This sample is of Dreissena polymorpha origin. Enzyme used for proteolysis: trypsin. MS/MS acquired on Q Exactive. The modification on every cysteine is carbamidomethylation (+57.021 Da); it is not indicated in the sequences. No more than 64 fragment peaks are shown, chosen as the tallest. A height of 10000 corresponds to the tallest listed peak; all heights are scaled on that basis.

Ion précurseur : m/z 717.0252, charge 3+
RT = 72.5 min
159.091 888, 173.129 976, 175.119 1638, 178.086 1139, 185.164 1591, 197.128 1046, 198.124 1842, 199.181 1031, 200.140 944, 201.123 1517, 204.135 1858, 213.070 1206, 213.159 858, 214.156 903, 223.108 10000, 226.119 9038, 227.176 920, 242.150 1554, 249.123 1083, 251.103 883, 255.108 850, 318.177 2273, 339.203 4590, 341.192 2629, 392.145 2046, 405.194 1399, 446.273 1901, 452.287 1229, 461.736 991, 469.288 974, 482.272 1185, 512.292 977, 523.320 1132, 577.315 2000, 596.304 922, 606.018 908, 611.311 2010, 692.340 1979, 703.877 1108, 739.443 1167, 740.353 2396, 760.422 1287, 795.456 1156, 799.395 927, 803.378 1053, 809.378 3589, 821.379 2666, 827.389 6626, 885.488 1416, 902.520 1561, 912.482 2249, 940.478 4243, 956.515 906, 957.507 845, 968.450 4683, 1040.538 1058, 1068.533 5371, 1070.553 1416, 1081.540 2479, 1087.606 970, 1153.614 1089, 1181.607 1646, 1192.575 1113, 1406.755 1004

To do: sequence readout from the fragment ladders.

Since the precursor at m/z 717.0252 has charge 3+, its neutral mass is 2148.054 Da.

With water plus a proton (19.018) as the starting point, the y ladder from the C-terminus reads:
y2 204.135: +185.117 = maybe G + K; order not shown
y3 318.177: +114.042 = N
y4 446.273: +128.096 = K
y5 577.315: +131.042 = M
y6 692.340: +115.025 = D
y7 821.379: +129.039 = E
y8 968.450: +147.071 = F
y9 1081.540: +113.090 = L/I
Remaining mass between the last y ion and MH+: 1067.52 = unidentified residues

b series | from N-terminus | start H+ (1.007):
b(n) 482.272: +481.265 = unidentified residues
b(n) 611.311: +129.039 = E
b(n) 740.353: +129.042 = E
b(n) 827.389: +87.036 = S
b(n) 940.478: +113.089 = L/I
b(n) 1068.533: +128.055 = Q
b(n) 1181.607: +113.074 = L/I

From these steps alone: {481.265}EESLQLFEDMKN{185.117}. Leu and Ile weigh the same, so both are written L.

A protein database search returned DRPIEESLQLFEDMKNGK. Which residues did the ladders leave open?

The gap of 481.265 is DRPI, calculated 481.265.
The gap of 185.117 is GK, calculated 185.116.
Total: 2148.052 Da calculated, 2148.054 Da from the precursor.

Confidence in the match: 99%
Matched peaks:
- 173.129: internal SL-CO
- 201.123: internal SL
- 204.135: y2
- 214.156: internal LQ-CO
- 242.150: internal LQ
- 255.108: b2-NH3
- 318.177: y3
- 341.192: a3
- 392.145: internal FED
- 405.194: b7-H2O²⁺
- 446.273: y4
- 461.736: b8-H2O²⁺
- 482.272: b4
- 577.315: y5
- 611.311: b5
- 692.340: y6
- 740.353: b6
- 799.395: a7
- 803.378: y7-H2O
- 809.378: b7-H2O
- 821.379: y7
- 827.389: b7
- 912.482: a8
- 940.478: b8
- 968.450: y8
- 1040.538: a9
- 1068.533: b9
- 1081.540: y9
- 1153.614: a10
- 1181.607: b10
- 1192.575: y10-NH3